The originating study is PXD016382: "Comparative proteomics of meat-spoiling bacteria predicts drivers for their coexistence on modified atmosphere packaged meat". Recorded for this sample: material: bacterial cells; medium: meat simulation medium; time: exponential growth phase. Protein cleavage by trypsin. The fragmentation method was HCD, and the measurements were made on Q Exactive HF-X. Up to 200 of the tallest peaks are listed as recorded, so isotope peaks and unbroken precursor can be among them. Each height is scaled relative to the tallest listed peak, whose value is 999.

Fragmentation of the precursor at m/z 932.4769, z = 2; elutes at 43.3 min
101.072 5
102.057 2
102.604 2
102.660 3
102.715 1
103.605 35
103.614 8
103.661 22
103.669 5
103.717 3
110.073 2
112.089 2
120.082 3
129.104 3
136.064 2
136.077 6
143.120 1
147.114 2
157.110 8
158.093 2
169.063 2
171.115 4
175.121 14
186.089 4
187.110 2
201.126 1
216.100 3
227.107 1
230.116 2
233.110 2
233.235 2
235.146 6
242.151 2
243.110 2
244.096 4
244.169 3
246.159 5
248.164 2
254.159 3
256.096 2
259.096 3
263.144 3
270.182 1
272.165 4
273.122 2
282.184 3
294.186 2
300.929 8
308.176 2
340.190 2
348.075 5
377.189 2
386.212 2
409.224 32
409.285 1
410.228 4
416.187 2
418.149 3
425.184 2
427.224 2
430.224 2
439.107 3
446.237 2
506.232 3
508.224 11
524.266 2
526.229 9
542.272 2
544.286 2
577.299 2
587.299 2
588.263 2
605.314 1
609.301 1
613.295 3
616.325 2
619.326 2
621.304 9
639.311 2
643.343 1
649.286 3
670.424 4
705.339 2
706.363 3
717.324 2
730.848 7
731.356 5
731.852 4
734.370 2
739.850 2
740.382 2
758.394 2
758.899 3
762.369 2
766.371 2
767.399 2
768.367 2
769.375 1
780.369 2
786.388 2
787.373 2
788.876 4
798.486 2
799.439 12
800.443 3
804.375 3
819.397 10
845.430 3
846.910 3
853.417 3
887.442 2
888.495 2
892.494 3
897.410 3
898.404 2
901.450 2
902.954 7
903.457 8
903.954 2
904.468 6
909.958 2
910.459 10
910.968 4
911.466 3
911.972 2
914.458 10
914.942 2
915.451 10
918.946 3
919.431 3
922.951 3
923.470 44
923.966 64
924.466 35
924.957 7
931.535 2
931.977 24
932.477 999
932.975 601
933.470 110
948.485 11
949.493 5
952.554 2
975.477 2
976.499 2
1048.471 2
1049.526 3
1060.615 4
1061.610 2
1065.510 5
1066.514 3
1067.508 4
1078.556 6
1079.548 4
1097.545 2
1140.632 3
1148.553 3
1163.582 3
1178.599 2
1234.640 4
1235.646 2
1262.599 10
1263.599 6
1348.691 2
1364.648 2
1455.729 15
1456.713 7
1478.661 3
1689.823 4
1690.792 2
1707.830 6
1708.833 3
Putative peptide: RPMMAVIPAGTTNDYAR
Probability correct: 0.99
Also possible: nothing close
Precursor mass error: +14.0 ppm; Share of listed intensity explained: 79%; Bond coverage: 10 of 16; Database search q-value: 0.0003; Neutral mass: 1862.939 Da; Stretches of unproven order: A5-V6, P8-A9, G10-D14
Matched peaks: 175.121 [y1] | 246.159 [y2] | 409.224 [y3] | 897.410 [y8] | 1065.510 [y10] | 1178.599 [y11] | 1348.691 [y13] | 740.382 [y14^2] | 1707.830 [y16] | 254.159 [b2] | 799.439 [b7] | 1455.729 [b14] | 1689.823 [b16] | 845.430 [b16^2] | 157.110 [y1-H2O] | 158.093 [y1-NH3] | 506.232 [y4-H2O] | 1048.471 [y10-NH3] | 1690.792 [y16-NH3] | 605.314 [b12-NH3^2] | 923.470 [prec-H2O^2] | 923.966 [prec-NH3^2] | 932.477 [prec^2] | 230.116 [internal AGT] | 282.184 [internal IPA] | 112.089 [imm. R-NH3] | 136.077 [imm. Y] | 410.228 [y3+i] | 800.443 [b7+i] | 924.466 [prec-NH3^2+i] | 932.975 [prec^2+i] | 933.470 [prec^2+2i] | 1066.514 [y10+i] | 1067.508 [y10+2i] | 1708.833 [y16+i]